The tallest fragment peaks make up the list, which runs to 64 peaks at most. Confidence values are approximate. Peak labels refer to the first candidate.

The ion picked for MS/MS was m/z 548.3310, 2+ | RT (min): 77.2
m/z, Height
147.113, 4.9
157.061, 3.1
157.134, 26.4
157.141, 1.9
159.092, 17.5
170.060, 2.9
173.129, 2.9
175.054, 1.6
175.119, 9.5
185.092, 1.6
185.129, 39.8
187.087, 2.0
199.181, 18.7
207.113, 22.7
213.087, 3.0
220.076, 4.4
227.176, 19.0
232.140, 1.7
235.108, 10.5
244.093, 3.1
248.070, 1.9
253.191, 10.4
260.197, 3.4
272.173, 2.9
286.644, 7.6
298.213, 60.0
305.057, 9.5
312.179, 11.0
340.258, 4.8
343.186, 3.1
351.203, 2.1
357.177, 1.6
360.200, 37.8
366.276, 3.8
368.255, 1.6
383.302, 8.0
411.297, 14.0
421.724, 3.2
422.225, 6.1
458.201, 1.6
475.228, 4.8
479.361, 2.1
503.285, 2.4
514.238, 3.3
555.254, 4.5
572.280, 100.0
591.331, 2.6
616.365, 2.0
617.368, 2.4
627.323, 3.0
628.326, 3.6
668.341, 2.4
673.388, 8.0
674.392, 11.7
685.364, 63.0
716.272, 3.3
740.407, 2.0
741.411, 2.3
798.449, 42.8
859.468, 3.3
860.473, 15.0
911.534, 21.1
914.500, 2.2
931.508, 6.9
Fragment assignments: y1 +R at 175.119, y2 +G at 232.140, y3 +Q at 360.200, y4 +D at 475.228, y5 +P at 572.280, y5++ at 286.644, y6 +L at 685.364, y6++ at 343.186, y7 +I at 798.449, y8 +L at 911.534, b2 +AL at 185.129, b3 +L at 298.213, b4 +I at 411.297, y4-NH3 at 458.201, y5-NH3 at 555.254, y6-NH3 at 668.341, a2 at 157.134, a4 at 383.302, int. PD-CO at 185.092, int. LL-CO at 199.181, int. PD at 213.087, int. LL at 227.176, int. DQ at 244.093, int. LLI at 340.258
Top hit: ALLILPDQGR (99%)
Formula: C49H86N14O14 | Monoisotopic mass: 1094.6448 Da | Error: +2.4 ppm | Explained intensity: 71% | Cleavages seen: 8 of 9 | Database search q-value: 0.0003 | Organism: Mus musculus | Neutral mass: 1094.647 Da | Order not shown by the fragments: A1-L2

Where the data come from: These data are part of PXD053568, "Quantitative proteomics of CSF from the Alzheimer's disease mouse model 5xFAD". The sample is from Mus musculus. Experimental condition: material: cerebrospinal fluid. Enzymatic digestion was performed using trypsin. The measurements used Q Exactive HF as the mass spectrometer and HCD for fragmentation.